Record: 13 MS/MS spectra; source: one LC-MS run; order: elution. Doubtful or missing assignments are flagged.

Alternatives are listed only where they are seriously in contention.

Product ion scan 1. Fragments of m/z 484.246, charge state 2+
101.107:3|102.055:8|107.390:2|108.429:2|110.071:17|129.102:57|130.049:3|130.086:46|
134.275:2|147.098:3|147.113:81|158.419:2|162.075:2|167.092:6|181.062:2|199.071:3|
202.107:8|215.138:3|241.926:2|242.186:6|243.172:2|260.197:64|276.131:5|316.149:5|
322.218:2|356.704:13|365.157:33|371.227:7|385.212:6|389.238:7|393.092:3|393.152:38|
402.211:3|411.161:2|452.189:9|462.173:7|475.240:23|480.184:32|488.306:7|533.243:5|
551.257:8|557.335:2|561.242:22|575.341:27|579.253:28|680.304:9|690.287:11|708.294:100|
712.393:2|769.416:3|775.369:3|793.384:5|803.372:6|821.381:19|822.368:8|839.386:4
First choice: ES(-18.01)GHSVELK - 50% / E(-18.01)SGHSVELK - 40%
Fragment matches, taking the likeliest candidate:
101.107:3 <imm K>|102.055:8 <a1>|107.390:2 <n/a>|108.429:2 <n/a>|110.071:17 <imm H>|129.102:57 <y1-H2O>|130.049:3 <n/a>|130.086:46 <y1-NH3>|
134.275:2 <n/a>|147.098:3 <n/a>|147.113:81 <y1>|158.419:2 <n/a>|162.075:2 <n/a>|167.092:6 <n/a>|181.062:2 <b2-H2O>|199.071:3 <b2>|
202.107:8 <n/a>|215.138:3 <n/a>|241.926:2 <n/a>|242.186:6 <y2-H2O>|243.172:2 <y2-NH3>|260.197:64 <y2>|276.131:5 <n/a>|316.149:5 <int SVE>|
322.218:2 <n/a>|356.704:13 <y6^2>|365.157:33 <a4>|371.227:7 <y3-H2O>|385.212:6 <y7^2>|389.238:7 <y3>|393.092:3 <n/a>|393.152:38 <b4>|
402.211:3 <n/a>|411.161:2 <n/a>|452.189:9 <a5>|462.173:7 <b5-H2O>|475.240:23 <prec-H2O^2>|480.184:32 <b5>|488.306:7 <y4>|533.243:5 <n/a>|
551.257:8 <a6>|557.335:2 <y5-H2O>|561.242:22 <b6-H2O>|575.341:27 <y5>|579.253:28 <b6>|680.304:9 <a7>|690.287:11 <b7-H2O>|708.294:100 <b7>|
712.393:2 <y6>|769.416:3 <y7>|775.369:3 <n/a>|793.384:5 <a8>|803.372:6 <b8-H2O>|821.381:19 <b8>|822.368:8 <n/a>|839.386:4 <n/a>

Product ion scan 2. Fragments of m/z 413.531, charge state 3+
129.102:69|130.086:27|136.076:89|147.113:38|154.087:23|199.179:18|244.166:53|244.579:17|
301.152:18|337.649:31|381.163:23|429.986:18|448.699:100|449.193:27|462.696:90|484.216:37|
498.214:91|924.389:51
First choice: QE(-18.01)YRDSYAPK - 35% / QEYRD(-18.01)SYAPK - 35% / QEYRDS(-18.01)YAPK - 15% / anything else - 15%
Fragment matches, taking the likeliest candidate:
129.102:69 <y1-H2O>|130.086:27 <y1-NH3>|136.076:89 <imm Y>|147.113:38 <y1>|154.087:23 <n/a>|199.179:18 <n/a>|244.166:53 <y2>|244.579:17 <n/a>|
301.152:18 <n/a>|337.649:31 <b5^2>|381.163:23 <b6^2>|429.986:18 <n/a>|448.699:100 <n/a>|449.193:27 <n/a>|462.696:90 <b7^2>|484.216:37 <n/a>|
498.214:91 <b8^2>|924.389:51 <b7>

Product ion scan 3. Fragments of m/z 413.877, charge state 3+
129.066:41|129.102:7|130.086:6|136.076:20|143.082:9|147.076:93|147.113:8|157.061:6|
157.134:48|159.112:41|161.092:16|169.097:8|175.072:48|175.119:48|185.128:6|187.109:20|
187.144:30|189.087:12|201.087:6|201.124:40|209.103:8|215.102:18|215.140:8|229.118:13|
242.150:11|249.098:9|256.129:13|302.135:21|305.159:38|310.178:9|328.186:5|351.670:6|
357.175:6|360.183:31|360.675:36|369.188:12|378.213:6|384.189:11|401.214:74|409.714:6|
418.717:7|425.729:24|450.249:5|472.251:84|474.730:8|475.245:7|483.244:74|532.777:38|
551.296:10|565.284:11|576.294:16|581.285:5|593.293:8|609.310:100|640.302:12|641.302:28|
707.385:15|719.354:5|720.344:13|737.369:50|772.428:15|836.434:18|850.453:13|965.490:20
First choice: SSVDIQHAPER via the M+1 peak - 99%
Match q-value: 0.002
Fragment matches:
129.066:41 <n/a>|129.102:7 <n/a>|130.086:6 <n/a>|136.076:20 <n/a>|143.082:9 <n/a>|147.076:93 <a2>|147.113:8 <n/a>|157.061:6 <b2-H2O>|
157.134:48 <n/a>|159.112:41 <int SV-CO>|161.092:16 <n/a>|169.097:8 <int AP>|175.072:48 <b2>|175.119:48 <y1>|185.128:6 <n/a>|187.109:20 <int SV>|
187.144:30 <n/a>|189.087:12 <n/a>|201.087:6 <n/a>|201.124:40 <int DI-CO>|209.103:8 <int HA>|215.102:18 <int VD>|215.140:8 <n/a>|229.118:13 <int DI>|
242.150:11 <int IQ>|249.098:9 <n/a>|256.129:13 <b3-H2O>|302.135:21 <int SVD>|305.159:38 <y5^2>|310.178:9 <n/a>|328.186:5 <int VDI>|351.670:6 <n/a>|
357.175:6 <int DIQ>|360.183:31 <y6-H2O^2>|360.675:36 <y6-NH3^2>|369.188:12 <y6^2>|378.213:6 <n/a>|384.189:11 <b7^2>|401.214:74 <y3>|409.714:6 <n/a>|
418.717:7 <n/a>|425.729:24 <y7^2>|450.249:5 <int IQHA>|472.251:84 <y4>|474.730:8 <y8-NH3^2>|475.245:7 <n/a>|483.244:74 <y8^2>|532.777:38 <y9^2>|
551.296:10 <n/a>|565.284:11 <n/a>|576.294:16 <y10^2>|581.285:5 <n/a>|593.293:8 <n/a>|609.310:100 <y5>|640.302:12 <n/a>|641.302:28 <n/a>|
707.385:15 <n/a>|719.354:5 <y6-H2O>|720.344:13 <y6-NH3>|737.369:50 <y6>|772.428:15 <n/a>|836.434:18 <n/a>|850.453:13 <y7>|965.490:20 <n/a>

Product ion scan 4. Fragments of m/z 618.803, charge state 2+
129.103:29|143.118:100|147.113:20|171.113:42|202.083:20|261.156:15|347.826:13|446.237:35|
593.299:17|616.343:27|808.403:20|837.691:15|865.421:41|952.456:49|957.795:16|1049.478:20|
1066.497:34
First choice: GLNSGNTFGQNK - 99%
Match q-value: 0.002; Cleavage: one end was not made by the enzyme
Fragment matches:
129.103:29 <y1-H2O>|143.118:100 <a2>|147.113:20 <y1>|171.113:42 <b2>|202.083:20 <int NS>|261.156:15 <y2>|347.826:13 <n/a>|446.237:35 <y4>|
593.299:17 <y5>|616.343:27 <n/a>|808.403:20 <y7>|837.691:15 <n/a>|865.421:41 <y8>|952.456:49 <y9>|957.795:16 <n/a>|1049.478:20 <y10-NH3>|
1066.497:34 <y10>

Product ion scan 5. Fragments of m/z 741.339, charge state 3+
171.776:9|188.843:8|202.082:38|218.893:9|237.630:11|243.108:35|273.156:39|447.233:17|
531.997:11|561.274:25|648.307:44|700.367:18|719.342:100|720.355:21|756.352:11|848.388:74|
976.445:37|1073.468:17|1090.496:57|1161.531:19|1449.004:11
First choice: SGGVGSSSSINQANQEASNGNTR - 90%
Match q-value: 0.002; Cleavage: one end was not made by the enzyme
Fragment matches:
171.776:9 <n/a>|188.843:8 <n/a>|202.082:38 <b3>|218.893:9 <n/a>|237.630:11 <n/a>|243.108:35 <int NQ>|273.156:39 <n/a>|447.233:17 <y4>|
531.997:11 <n/a>|561.274:25 <y5>|648.307:44 <y6>|700.367:18 <n/a>|719.342:100 <y7>|720.355:21 <n/a>|756.352:11 <n/a>|848.388:74 <y8>|
976.445:37 <y9>|1073.468:17 <y10-NH3>|1090.496:57 <y10>|1161.531:19 <y11>|1449.004:11 <n/a>

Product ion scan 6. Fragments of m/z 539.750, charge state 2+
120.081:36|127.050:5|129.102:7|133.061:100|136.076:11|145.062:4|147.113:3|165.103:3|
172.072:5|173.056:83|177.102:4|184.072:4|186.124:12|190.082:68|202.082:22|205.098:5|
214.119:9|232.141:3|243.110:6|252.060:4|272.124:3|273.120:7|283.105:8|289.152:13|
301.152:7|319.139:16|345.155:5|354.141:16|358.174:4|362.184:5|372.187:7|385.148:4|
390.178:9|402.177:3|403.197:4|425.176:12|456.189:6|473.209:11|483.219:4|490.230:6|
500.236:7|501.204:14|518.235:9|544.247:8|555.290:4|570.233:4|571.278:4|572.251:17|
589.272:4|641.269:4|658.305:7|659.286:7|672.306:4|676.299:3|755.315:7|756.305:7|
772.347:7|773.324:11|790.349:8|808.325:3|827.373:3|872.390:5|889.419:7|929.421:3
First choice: FGNAGAASNVGN - 99%
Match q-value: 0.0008; Cleavage: one end was not made by the enzyme
Fragment matches:
120.081:36 <imm F>|127.050:5 <n/a>|129.102:7 <n/a>|133.061:100 <y1>|136.076:11 <n/a>|145.062:4 <n/a>|147.113:3 <n/a>|165.103:3 <n/a>|
172.072:5 <y2-H2O>|173.056:83 <y2-NH3>|177.102:4 <a2>|184.072:4 <int SN-H2O>|186.124:12 <int NV-CO>|190.082:68 <y2>|202.082:22 <int SN>|205.098:5 <b2>|
214.119:9 <int NV>|232.141:3 <n/a>|243.110:6 <int GNA>|252.060:4 <n/a>|272.124:3 <y3-NH3>|273.120:7 <int ASN>|283.105:8 <n/a>|289.152:13 <y3>|
301.152:7 <int SNV>|319.139:16 <b3>|345.155:5 <n/a>|354.141:16 <n/a>|358.174:4 <int SNVG>|362.184:5 <a4>|372.187:7 <int ASNV>|385.148:4 <n/a>|
390.178:9 <b4>|402.177:3 <n/a>|403.197:4 <y4>|425.176:12 <n/a>|456.189:6 <n/a>|473.209:11 <n/a>|483.219:4 <n/a>|490.230:6 <y5>|
500.236:7 <n/a>|501.204:14 <b6-NH3>|518.235:9 <b6>|544.247:8 <n/a>|555.290:4 <n/a>|570.233:4 <n/a>|571.278:4 <n/a>|572.251:17 <b7-NH3>|
589.272:4 <b7>|641.269:4 <n/a>|658.305:7 <n/a>|659.286:7 <b8-NH3>|672.306:4 <n/a>|676.299:3 <b8>|755.315:7 <n/a>|756.305:7 <n/a>|
772.347:7 <b9-H2O>|773.324:11 <b9-NH3>|790.349:8 <b9>|808.325:3 <n/a>|827.373:3 <n/a>|872.390:5 <b10-NH3>|889.419:7 <b10>|929.421:3 <b11-NH3>

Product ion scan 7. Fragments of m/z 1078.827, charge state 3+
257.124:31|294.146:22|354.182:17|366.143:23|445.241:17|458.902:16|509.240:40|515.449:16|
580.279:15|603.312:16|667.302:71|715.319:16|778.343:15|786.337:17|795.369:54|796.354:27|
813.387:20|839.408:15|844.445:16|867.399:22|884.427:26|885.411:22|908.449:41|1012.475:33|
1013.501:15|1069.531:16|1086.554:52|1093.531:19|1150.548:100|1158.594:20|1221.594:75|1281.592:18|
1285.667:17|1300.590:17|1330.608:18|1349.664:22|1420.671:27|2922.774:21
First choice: AQGISNNQAQGTEGSN(+0.98)AGGAAQAGGQLQSASQM(+15.99)K - 85% / anything else - 15%
Fragment matches:
257.124:31 <b3>|294.146:22 <y2>|354.182:17 <n/a>|366.143:23 <n/a>|445.241:17 <y4-CH4SO>|458.902:16 <n/a>|509.240:40 <y4>|515.449:16 <n/a>|
580.279:15 <y5>|603.312:16 <y6-CH4SO>|667.302:71 <y6>|715.319:16 <n/a>|778.343:15 <y7-NH3>|786.337:17 <n/a>|795.369:54 <y7>|796.354:27 <b8-NH3>|
813.387:20 <b8>|839.408:15 <n/a>|844.445:16 <n/a>|867.399:22 <b9-NH3>|884.427:26 <b9>|885.411:22 <n/a>|908.449:41 <y8>|1012.475:33 <b10>|
1013.501:15 <n/a>|1069.531:16 <n/a>|1086.554:52 <y11-CH4SO>|1093.531:19 <y10>|1150.548:100 <y11>|1158.594:20 <n/a>|1221.594:75 <y12>|1281.592:18 <b13-H2O>|
1285.667:17 <n/a>|1300.590:17 <n/a>|1330.608:18 <n/a>|1349.664:22 <y13>|1420.671:27 <y14>|2922.774:21 <n/a>

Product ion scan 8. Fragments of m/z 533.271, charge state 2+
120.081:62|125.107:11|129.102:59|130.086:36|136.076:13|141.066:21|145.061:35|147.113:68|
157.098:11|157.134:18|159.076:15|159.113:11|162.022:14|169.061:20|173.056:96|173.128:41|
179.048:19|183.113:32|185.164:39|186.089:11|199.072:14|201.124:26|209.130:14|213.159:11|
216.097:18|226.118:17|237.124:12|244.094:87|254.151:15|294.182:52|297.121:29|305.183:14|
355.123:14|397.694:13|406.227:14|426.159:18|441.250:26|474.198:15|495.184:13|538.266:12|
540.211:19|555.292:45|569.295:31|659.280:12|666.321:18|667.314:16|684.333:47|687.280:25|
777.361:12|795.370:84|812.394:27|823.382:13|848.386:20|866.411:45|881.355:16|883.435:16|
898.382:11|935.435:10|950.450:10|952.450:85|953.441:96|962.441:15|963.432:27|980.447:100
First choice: LS(-18.01)AQENFFK - 90%
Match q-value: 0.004
Fragment matches:
120.081:62 <imm F>|125.107:11 <n/a>|129.102:59 <y1-H2O>|130.086:36 <y1-NH3>|136.076:13 <n/a>|141.066:21 <n/a>|145.061:35 <n/a>|147.113:68 <y1>|
157.098:11 <n/a>|157.134:18 <n/a>|159.076:15 <n/a>|159.113:11 <n/a>|162.022:14 <n/a>|169.061:20 <n/a>|173.056:96 <n/a>|173.128:41 <n/a>|
179.048:19 <n/a>|183.113:32 <b2>|185.164:39 <n/a>|186.089:11 <n/a>|199.072:14 <n/a>|201.124:26 <n/a>|209.130:14 <n/a>|213.159:11 <n/a>|
216.097:18 <n/a>|226.118:17 <n/a>|237.124:12 <n/a>|244.094:87 <n/a>|254.151:15 <b3>|294.182:52 <y2>|297.121:29 <n/a>|305.183:14 <n/a>|
355.123:14 <n/a>|397.694:13 <y6-H2O^2>|406.227:14 <n/a>|426.159:18 <n/a>|441.250:26 <y3>|474.198:15 <n/a>|495.184:13 <n/a>|538.266:12 <y4-NH3>|
540.211:19 <n/a>|555.292:45 <y4>|569.295:31 <n/a>|659.280:12 <n/a>|666.321:18 <y5-H2O>|667.314:16 <y5-NH3>|684.333:47 <y5>|687.280:25 <n/a>|
777.361:12 <n/a>|795.370:84 <y6-NH3>|812.394:27 <y6>|823.382:13 <n/a>|848.386:20 <n/a>|866.411:45 <y7-NH3>|881.355:16 <n/a>|883.435:16 <y7>|
898.382:11 <n/a>|935.435:10 <y8-NH3>|950.450:10 <n/a>|952.450:85 <y8>|953.441:96 <n/a>|962.441:15 <n/a>|963.432:27 <n/a>|980.447:100 <n/a>

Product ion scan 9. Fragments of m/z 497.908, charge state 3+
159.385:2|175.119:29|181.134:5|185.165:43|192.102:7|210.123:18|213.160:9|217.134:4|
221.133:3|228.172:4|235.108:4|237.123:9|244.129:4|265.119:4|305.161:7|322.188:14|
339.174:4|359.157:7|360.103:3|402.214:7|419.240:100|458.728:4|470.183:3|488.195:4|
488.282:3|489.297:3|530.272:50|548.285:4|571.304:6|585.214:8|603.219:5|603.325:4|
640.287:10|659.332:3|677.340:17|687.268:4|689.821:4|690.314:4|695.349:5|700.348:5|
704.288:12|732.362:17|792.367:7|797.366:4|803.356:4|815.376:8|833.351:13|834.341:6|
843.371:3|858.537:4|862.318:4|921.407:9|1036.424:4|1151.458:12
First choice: LVKDDEDFE(-18.01)PFR - 85% / anything else - 15%
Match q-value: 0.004
Fragment matches:
159.385:2 <n/a>|175.119:29 <y1>|181.134:5 <n/a>|185.165:43 <a2>|192.102:7 <n/a>|210.123:18 <y3^2>|213.160:9 <b2>|217.134:4 <n/a>|
221.133:3 <n/a>|228.172:4 <int VK>|235.108:4 <n/a>|237.123:9 <n/a>|244.129:4 <int KD>|265.119:4 <n/a>|305.161:7 <y2-NH3>|322.188:14 <y2>|
339.174:4 <y5^2>|359.157:7 <int KDD>|360.103:3 <int DDE>|402.214:7 <y3-NH3>|419.240:100 <y3>|458.728:4 <n/a>|470.183:3 <n/a>|488.195:4 <int KDDE>|
488.282:3 <n/a>|489.297:3 <n/a>|530.272:50 <y4>|548.285:4 <n/a>|571.304:6 <b5>|585.214:8 <n/a>|603.219:5 <n/a>|603.325:4 <n/a>|
640.287:10 <y10^2>|659.332:3 <y5-H2O>|677.340:17 <y5>|687.268:4 <n/a>|689.821:4 <y11^2>|690.314:4 <n/a>|695.349:5 <n/a>|700.348:5 <b6>|
704.288:12 <n/a>|732.362:17 <n/a>|792.367:7 <y6>|797.366:4 <b7-H2O>|803.356:4 <n/a>|815.376:8 <b7>|833.351:13 <n/a>|834.341:6 <n/a>|
843.371:3 <n/a>|858.537:4 <n/a>|862.318:4 <n/a>|921.407:9 <y7>|1036.424:4 <y8>|1151.458:12 <y9>

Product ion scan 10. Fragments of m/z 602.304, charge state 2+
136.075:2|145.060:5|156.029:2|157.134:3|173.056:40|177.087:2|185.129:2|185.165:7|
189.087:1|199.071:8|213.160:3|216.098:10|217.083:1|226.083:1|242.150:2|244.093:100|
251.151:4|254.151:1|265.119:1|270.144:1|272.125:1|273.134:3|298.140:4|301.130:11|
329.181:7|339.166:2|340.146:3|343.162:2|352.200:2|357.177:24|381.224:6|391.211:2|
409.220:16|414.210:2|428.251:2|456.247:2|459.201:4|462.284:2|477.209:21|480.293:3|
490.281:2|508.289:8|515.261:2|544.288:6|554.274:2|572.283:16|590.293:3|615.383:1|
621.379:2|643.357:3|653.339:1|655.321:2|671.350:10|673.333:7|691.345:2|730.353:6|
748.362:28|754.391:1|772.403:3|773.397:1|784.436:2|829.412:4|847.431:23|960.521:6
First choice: DGALVGTIHYTG - 99%
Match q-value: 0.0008; Cleavage: one end was not made by the enzyme
Fragment matches:
136.075:2 <imm Y>|145.060:5 <a2>|156.029:2 <n/a>|157.134:3 <int AL-CO>|173.056:40 <b2>|177.087:2 <y2>|185.129:2 <int AL>|185.165:7 <int LV-CO>|
189.087:1 <n/a>|199.071:8 <n/a>|213.160:3 <int LV>|216.098:10 <a3>|217.083:1 <n/a>|226.083:1 <b3-H2O>|242.150:2 <int GAL>|244.093:100 <b3>|
251.151:4 <int IH>|254.151:1 <n/a>|265.119:1 <int YT>|270.144:1 <n/a>|272.125:1 <n/a>|273.134:3 <int HY-CO>|298.140:4 <n/a>|301.130:11 <int HY>|
329.181:7 <a4>|339.166:2 <b4-H2O>|340.146:3 <y3>|343.162:2 <n/a>|352.200:2 <int TIH>|357.177:24 <b4>|381.224:6 <n/a>|391.211:2 <n/a>|
409.220:16 <int GTIH>|414.210:2 <n/a>|428.251:2 <a5>|456.247:2 <b5>|459.201:4 <y4-H2O>|462.284:2 <n/a>|477.209:21 <y4>|480.293:3 <n/a>|
490.281:2 <n/a>|508.289:8 <n/a>|515.261:2 <int TIHY>|544.288:6 <n/a>|554.274:2 <n/a>|572.283:16 <y5-H2O>|590.293:3 <y5>|615.383:1 <n/a>|
621.379:2 <n/a>|643.357:3 <n/a>|653.339:1 <n/a>|655.321:2 <n/a>|671.350:10 <n/a>|673.333:7 <y6-H2O>|691.345:2 <y6>|730.353:6 <y7-H2O>|
748.362:28 <y7>|754.391:1 <n/a>|772.403:3 <n/a>|773.397:1 <n/a>|784.436:2 <n/a>|829.412:4 <n/a>|847.431:23 <y8>|960.521:6 <y9>

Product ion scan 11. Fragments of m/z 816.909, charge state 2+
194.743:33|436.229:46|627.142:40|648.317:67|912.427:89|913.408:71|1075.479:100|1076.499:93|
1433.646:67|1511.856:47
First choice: VVSGTLYTYPDNFR via the M+1 peak - 90%
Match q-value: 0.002
Fragment matches:
194.743:33 <n/a>|436.229:46 <y3>|627.142:40 <n/a>|648.317:67 <y5>|912.427:89 <y7>|913.408:71 <n/a>|1075.479:100 <y8>|1076.499:93 <n/a>|
1433.646:67 <y12>|1511.856:47 <n/a>

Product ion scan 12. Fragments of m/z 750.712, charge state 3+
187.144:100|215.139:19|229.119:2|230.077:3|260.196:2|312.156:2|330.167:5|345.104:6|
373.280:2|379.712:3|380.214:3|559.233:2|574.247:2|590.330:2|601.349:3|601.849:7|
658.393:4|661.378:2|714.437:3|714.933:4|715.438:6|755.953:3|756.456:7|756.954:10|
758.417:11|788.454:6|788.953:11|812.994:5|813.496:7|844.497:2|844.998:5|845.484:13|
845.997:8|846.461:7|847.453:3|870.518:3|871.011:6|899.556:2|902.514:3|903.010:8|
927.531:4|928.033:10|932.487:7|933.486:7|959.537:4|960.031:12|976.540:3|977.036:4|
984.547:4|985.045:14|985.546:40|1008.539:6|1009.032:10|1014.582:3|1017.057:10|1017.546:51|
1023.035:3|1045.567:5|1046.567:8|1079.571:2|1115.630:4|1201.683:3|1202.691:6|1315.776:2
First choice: unassigned

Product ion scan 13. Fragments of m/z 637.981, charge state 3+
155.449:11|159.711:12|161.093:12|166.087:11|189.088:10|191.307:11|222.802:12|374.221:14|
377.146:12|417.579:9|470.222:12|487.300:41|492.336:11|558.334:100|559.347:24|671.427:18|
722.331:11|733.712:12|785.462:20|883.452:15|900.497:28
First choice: TSIDAFDNFDNIALAQR via the M+1 peak - 90%
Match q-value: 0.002
Fragment matches:
155.449:11 <n/a>|159.711:12 <n/a>|161.093:12 <a2>|166.087:11 <n/a>|189.088:10 <b2>|191.307:11 <n/a>|222.802:12 <n/a>|374.221:14 <y3>|
377.146:12 <int FDN>|417.579:9 <n/a>|470.222:12 <b5-H2O>|487.300:41 <y4>|492.336:11 <n/a>|558.334:100 <y5>|559.347:24 <n/a>|671.427:18 <y6>|
722.331:11 <n/a>|733.712:12 <n/a>|785.462:20 <y7>|883.452:15 <y8-NH3>|900.497:28 <y8>

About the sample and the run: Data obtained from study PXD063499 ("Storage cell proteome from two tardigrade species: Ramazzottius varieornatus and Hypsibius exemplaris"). The study's record names Ramazzottius varieornatus and Hypsibius exemplaris. Protease for the digest: trypsin. Note that the data were acquired on Orbitrap Exploris 480 with HCD fragmentation.